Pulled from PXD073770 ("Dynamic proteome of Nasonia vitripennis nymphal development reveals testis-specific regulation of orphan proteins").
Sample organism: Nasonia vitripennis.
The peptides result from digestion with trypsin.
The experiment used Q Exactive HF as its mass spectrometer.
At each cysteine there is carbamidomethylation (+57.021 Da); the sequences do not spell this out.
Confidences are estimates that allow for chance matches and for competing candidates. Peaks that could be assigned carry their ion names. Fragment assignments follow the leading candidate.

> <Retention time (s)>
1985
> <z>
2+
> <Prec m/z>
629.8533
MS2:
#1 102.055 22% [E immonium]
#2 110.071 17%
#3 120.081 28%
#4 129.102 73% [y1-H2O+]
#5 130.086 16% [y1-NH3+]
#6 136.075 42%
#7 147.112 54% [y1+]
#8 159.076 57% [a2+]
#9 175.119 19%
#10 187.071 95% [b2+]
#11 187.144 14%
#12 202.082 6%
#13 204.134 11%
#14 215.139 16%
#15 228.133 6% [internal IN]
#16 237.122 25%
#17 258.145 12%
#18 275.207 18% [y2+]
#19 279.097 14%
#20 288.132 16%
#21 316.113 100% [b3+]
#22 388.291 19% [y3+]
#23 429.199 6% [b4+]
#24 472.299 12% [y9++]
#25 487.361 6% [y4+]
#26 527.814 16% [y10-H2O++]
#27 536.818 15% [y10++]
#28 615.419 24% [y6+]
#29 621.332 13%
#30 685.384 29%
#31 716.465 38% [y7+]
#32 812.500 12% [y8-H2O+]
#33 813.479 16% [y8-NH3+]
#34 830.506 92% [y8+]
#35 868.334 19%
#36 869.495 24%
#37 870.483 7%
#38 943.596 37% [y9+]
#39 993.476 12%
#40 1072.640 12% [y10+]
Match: DAEINTGAVLKK
Probability: 99%
Next best: none close
Modified residues: none
Chemical formula: C54H95N15O19
Backbone bonds with an ion: 9 of 11
Protein: Eukaryotic translation initiation factor 3 subunit C (A0A7M7QF20)
Position in protein: 298-309
Residues the ladder does not order: D1-A2, G7-A8